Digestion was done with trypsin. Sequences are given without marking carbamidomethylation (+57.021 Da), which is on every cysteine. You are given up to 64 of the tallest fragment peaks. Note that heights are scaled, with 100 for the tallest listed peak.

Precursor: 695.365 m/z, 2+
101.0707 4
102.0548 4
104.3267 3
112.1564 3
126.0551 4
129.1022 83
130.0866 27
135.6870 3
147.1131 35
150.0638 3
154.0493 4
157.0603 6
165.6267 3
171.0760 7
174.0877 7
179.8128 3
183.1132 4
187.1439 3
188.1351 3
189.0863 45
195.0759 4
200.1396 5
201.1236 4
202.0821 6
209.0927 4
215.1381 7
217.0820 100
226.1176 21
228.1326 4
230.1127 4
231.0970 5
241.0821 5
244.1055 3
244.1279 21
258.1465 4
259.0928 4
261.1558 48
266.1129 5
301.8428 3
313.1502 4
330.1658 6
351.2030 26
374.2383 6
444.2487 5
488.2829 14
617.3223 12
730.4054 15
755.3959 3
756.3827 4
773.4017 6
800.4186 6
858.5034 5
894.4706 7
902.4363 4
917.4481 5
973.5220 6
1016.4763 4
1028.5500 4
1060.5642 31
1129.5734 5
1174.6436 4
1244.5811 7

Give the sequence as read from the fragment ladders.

The precursor is at m/z 695.365, its charge is 2+, and its neutral mass is 1388.715 Da.

y ions read from the C-terminal end; the starting point is water plus a proton (19.018):
y1 147.1131: +128.0953 = K
y2 261.1558: +114.0427 = N
y3 374.2383: +113.0825 = L/I
y4 488.2829: +114.0446 = N
y5 617.3223: +129.0394 = E
y6 730.4054: +113.0831 = L/I
y7 858.5034: +128.0980 = K
y8 973.5220: +115.0186 = D
y9 1060.5642: +87.0422 = S
Last y ion to whole peptide (MH+): 329.16 = a stretch that the mass alone does not identify

From a start of one proton (1.007), the b ions read from the N-terminal end:
b2 217.0820: +216.0747 = a gap, perhaps D + T, or E + S
b3 330.1658: +113.0838 = L/I
b ion 773.4017: +443.2359 = a stretch that the mass alone does not identify
b ion 902.4363: +129.0346 = E
b ion 1016.4763: +114.0400 = N
b ion 1129.5734: +113.0971 = L/I
Spacing between the final b ion and MH+ minus water: 242.14 = a gap, perhaps E + L/I, or K + N

Sequence with mass gaps: (216.0747 Da)LSDKLENLNK. Mass does not tell L from I, so L stands for either.

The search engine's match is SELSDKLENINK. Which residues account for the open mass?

The gap of 216.0747 is SE, calculated 216.075.
Its calculated mass is 1388.715 Da, and the precursor gives 1388.715.

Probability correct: 0.99
Fragment annotation: 217.0820 (b2); 129.1022 (y1-18); 261.1558 (y2); 189.0863 (a2); 147.1131 (y1); 1060.5642 (y9); 130.0866 (y1-17); 244.1279 (y2-17); 730.4054 (y6); 488.2829 (y4); 617.3223 (y5); 973.5220 (y8); 773.4017 (b7); 374.2383 (y3); 330.1658 (b3); 858.5034 (y7); 1129.5734 (b10); 200.1396 (int(NI-28)); 228.1326 (int(NI)); 102.0548 (immonium E); 1016.4763 (b9); 201.1236 (int(LS)); 183.1132 (int(LS-18)); 902.4363 (b8); 756.3827 (b7-17); 755.3959 (b7-18)